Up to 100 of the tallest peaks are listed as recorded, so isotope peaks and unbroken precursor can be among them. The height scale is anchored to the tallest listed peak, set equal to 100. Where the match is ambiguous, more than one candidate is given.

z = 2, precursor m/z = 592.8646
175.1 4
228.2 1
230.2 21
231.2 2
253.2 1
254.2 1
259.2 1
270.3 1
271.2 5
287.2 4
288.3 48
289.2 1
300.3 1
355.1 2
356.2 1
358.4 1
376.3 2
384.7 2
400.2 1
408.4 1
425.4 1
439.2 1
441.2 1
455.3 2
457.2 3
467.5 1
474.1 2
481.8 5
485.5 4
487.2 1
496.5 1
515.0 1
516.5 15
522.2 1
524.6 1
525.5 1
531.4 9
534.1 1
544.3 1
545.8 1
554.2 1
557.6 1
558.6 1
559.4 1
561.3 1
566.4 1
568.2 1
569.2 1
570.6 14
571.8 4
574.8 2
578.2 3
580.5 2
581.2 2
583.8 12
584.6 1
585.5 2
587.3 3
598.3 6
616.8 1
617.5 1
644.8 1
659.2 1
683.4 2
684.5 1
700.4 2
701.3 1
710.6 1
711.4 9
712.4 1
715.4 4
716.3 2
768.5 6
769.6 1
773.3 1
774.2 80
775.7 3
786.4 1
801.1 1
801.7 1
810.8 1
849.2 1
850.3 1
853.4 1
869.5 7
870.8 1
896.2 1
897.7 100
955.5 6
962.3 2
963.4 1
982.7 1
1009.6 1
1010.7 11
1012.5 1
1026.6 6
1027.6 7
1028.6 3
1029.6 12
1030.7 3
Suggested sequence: (+229.16)-GPTLLGEIR
Probability correct: 0.99
Alternatives: none close
PTMs: a TMT 6/10/11-plex tag on the N-terminus | Precursor error: +1.6 ppm | Intensity explained: 48% | Cleavages seen: 7 of 8 | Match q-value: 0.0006 | Source protein: ATP-dependent RNA helicase RhlE (PAPYR_6451, A0ABQ8UGM7) | Protein positions: 754-762 | Taxon: Paratrimastix pyriformis | Precursor neutral mass: 1183.715 Da | Stretches of unproven order: P2-T3
Fragment annotation: 175.1 y1; 271.2 y2-NH3; 287.2 b1; 288.3 y2; 485.5 b3; 570.6 a4 or y5-NH3; 583.8 p-H2O²⁺; 587.3 y5; 598.3 b4; 711.4 b5; 712.4 b5 iso1; 768.5 b6; 769.6 b6 iso1; 869.5 a7; 897.7 b7; 1010.7 b8

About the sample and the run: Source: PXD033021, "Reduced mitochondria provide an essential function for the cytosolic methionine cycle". This one is from Paratrimastix pyriformis. Conditions of this sample: material: cells; tmt channels: differential centrifugation subcellular fractions (LOPIT). The sample was digested using trypsin. Measured on Orbitrap Fusion (CID). Fragment tolerance: 0.5 m/z.